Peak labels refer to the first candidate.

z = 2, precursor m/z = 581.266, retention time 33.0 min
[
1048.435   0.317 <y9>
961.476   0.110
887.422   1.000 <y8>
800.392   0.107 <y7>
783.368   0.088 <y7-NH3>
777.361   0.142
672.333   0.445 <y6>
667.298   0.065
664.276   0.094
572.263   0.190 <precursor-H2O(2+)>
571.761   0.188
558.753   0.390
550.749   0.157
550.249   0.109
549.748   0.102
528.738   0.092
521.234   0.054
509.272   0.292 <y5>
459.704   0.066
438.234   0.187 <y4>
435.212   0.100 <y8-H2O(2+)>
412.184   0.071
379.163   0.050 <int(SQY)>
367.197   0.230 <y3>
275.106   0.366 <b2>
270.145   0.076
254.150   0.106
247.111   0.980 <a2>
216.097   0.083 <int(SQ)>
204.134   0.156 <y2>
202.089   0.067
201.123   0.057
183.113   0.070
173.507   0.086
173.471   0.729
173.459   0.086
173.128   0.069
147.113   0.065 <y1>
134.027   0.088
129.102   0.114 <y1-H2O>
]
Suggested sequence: LC[Carboxymethyl]SQYAAYGK - 65%; alternatively IC[Carboxymethyl]SQYAAYGK - 30%
The I/L forms fit the peaks equally well.

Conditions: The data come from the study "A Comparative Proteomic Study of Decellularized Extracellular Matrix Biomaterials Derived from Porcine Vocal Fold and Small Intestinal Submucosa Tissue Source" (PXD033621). Biological source: Sus scrofa. Cleavage enzyme: trypsin. Instrument for these spectra: Orbitrap Fusion.